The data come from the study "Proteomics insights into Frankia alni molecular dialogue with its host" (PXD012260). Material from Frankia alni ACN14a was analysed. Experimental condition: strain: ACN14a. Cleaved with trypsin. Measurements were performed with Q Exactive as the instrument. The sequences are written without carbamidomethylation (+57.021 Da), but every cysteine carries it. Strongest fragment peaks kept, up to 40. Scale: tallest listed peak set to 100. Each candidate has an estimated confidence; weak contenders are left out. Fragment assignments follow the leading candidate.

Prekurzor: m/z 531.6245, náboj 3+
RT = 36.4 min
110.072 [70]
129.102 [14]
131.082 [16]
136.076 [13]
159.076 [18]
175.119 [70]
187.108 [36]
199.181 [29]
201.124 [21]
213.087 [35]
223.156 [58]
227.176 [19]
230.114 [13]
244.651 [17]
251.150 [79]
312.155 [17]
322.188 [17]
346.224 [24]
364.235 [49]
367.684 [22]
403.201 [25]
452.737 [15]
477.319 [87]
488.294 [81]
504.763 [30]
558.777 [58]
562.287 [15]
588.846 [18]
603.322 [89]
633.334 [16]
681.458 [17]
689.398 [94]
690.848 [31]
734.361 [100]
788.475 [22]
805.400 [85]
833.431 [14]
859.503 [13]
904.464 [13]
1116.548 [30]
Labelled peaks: 175.119: y1+ +R | 488.294: y4+ +GQK | 244.651: y4++ | 603.322: y5+ +D | 734.361: y6+ +M | 367.684: y6++ | 805.400: y7+ +A | 403.201: y7++ | 904.464: y8+ +V | 452.737: y8++ | 1116.548: y10+ +PD | 558.777: y10++ | 251.150: b2+ +HL | 364.235: b3+ +I | 477.319: b4+ +I | 689.398: b6+ +PD | 859.503: b8+ +VA | 346.224: b3-H2O+ | 223.156: a2+ | 199.181: LI-CO internal | 213.087: PD internal | 227.176: LI internal | 312.155: PDV internal | 110.072: imm. H
Best candidate: HLIIPDVAMDGQKR
Chance of being right: 99%
Lower-ranked matches: none in contention
Modified residues: none
Elemental formula: C69H117N21O20S
Calculated monoisotopic mass: 1591.8504 Da
Intensity explained: 79%
Organism: Frankia alni
Observed mass: 1591.852 Da
Order not shown by the fragments: H1-L2, P5-D6, G11-K13